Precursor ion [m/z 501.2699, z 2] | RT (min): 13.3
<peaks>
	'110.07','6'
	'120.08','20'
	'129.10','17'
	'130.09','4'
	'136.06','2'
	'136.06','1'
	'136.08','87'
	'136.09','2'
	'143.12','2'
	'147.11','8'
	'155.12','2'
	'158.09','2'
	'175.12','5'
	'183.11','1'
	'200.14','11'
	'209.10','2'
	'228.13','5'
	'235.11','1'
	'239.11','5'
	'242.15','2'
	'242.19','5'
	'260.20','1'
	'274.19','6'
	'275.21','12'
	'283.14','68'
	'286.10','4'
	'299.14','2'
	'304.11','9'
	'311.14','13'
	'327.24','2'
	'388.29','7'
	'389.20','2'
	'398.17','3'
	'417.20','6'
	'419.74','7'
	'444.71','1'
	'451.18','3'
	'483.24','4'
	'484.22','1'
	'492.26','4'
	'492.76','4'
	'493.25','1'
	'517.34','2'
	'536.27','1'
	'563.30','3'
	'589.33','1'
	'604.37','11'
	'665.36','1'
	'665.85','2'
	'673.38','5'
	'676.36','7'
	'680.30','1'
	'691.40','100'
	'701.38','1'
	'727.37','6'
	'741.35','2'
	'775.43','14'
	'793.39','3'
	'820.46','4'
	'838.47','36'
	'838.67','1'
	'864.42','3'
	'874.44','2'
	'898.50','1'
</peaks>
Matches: {"YFSSEIKK": 0.99}
Molecular formula: C47H72N10O14
Precursor mass error: +2.3 ppm
Neutral mass: 1000.525 Da
Residues whose order the peaks leave open: none
Marked peaks:
<peaks>
	'110.07','6' "?"
	'120.08','20' "immonium F"
	'129.10','17' "y1-H2O"
	'130.09','4' "y1-NH3"
	'136.06','2' "?"
	'136.06','1' "?"
	'136.08','87' "immonium Y"
	'136.09','2' "?"
	'143.12','2' "?"
	'147.11','8' "y1"
	'155.12','2' "?"
	'158.09','2' "?"
	'175.12','5' "?"
	'183.11','1' "?"
	'200.14','11' "?"
	'209.10','2' "?"
	'228.13','5' "?"
	'235.11','1' "internal FS"
	'239.11','5' "?"
	'242.15','2' "?"
	'242.19','5' "internal IK"
	'260.20','1' "?"
	'274.19','6' "?"
	'275.21','12' "y2"
	'283.14','68' "a2"
	'286.10','4' "internal SSE-H2O"
	'299.14','2' "?"
	'304.11','9' "internal SSE"
	'311.14','13' "b2"
	'327.24','2' "?"
	'388.29','7' "y3"
	'389.20','2' "?"
	'398.17','3' "b3"
	'417.20','6' "internal SSEI"
	'419.74','7' "y7²⁺"
	'444.71','1' "?"
	'451.18','3' "internal FSSE"
	'483.24','4' "?"
	'484.22','1' "?"
	'492.26','4' "prec-H2O²⁺"
	'492.76','4' "prec-NH3²⁺"
	'493.25','1' "?"
	'517.34','2' "y4"
	'536.27','1' "?"
	'563.30','3' "?"
	'589.33','1' "?"
	'604.37','11' "y5"
	'665.36','1' "?"
	'665.85','2' "?"
	'673.38','5' "y6-H2O"
	'676.36','7' "?"
	'680.30','1' "?"
	'691.40','100' "y6"
	'701.38','1' "?"
	'727.37','6' "?"
	'741.35','2' "?"
	'775.43','14' "?"
	'793.39','3' "?"
	'820.46','4' "y7-H2O"
	'838.47','36' "y7"
	'838.67','1' "?"
	'864.42','3' "?"
	'874.44','2' "?"
	'898.50','1' "?"
</peaks>

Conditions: The study covers Cellulophaga lytica and Pseudosulfitobacter pseudonitzschiae. Enzyme: trypsin. MS/MS on Orbitrap Exploris 480, fragmentation by HCD.